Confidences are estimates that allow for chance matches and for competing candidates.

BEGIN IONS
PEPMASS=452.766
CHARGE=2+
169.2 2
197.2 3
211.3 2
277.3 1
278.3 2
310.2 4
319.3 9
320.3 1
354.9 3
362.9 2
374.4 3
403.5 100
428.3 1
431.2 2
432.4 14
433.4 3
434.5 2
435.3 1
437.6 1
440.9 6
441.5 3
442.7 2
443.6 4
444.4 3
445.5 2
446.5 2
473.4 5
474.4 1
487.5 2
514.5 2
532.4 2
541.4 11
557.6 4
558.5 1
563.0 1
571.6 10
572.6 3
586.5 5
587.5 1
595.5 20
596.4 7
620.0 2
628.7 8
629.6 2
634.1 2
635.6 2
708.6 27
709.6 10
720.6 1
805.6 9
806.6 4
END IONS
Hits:
#1 VPLYIGSR (prob. 0.99)
Modifications: none | Formula: C42H69N11O11 | Bonds covered: 5 of 7
Fragment annotation:
197.2,b2
310.2,b3
319.3,y3
354.9,y6++
403.5,y7++
432.4,y4
433.4,y4 iso1
473.4,b4
474.4,b4 iso1
586.5,b5
587.5,b5 iso1
595.5,y5
596.4,y5 iso1
708.6,y6
709.6,y6 iso1
805.6,y7
806.6,y7 iso1

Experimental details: Sample: Selaginella moellendorffii. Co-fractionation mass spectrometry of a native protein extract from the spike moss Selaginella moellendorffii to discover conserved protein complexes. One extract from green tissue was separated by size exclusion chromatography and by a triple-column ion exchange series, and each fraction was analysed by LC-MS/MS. Sample details: run type: fraction series; material: green tissue; extract: native protein extract, size exclusion chromatography; fraction: SEC fraction 26. Peptides were produced with trypsin as the protease. Tandem mass spectra were obtained on Orbitrap Fusion Lumos. Fragment tolerance: 0.5 m/z.